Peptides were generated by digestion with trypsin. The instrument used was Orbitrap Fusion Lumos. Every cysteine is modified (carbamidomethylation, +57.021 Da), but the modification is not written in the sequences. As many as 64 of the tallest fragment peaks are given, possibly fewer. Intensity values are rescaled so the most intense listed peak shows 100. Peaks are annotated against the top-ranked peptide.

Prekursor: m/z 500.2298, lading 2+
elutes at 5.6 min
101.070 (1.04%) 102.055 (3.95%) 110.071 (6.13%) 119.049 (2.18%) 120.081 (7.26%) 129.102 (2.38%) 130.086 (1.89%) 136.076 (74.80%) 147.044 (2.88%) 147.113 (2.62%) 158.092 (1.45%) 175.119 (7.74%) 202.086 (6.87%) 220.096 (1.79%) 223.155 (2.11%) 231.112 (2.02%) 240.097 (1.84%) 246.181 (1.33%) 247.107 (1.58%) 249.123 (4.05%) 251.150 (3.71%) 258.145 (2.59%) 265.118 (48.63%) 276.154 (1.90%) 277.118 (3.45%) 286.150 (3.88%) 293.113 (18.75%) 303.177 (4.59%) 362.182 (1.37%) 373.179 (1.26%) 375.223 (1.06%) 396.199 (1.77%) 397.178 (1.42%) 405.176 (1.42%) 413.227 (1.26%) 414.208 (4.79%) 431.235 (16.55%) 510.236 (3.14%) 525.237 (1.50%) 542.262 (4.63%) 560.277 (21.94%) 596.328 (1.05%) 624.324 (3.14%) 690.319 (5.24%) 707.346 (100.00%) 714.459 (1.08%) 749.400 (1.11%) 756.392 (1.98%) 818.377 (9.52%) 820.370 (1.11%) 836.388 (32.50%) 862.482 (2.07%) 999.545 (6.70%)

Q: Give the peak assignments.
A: Imm-Q (101.070) | Imm-E (102.055) | Imm-F (120.081) | Imm-Y (136.076) | y1-NH3 (158.092) | y1 (175.119) | int. EF-CO (249.123) | a2 (265.118) | int. EF (277.118) | y2-NH3 (286.150) | b2 (293.113) | y2 (303.177) | int. FEQ (405.176) | y3-H2O (413.227) | y3-NH3 (414.208) | y3 (431.235) | y4-H2O (542.262) | y4 (560.277) | y5-NH3 (690.319) | y5 (707.346) | y6-H2O (818.377) | y6 (836.388)

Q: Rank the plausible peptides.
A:
#1 YEFEQQR	99%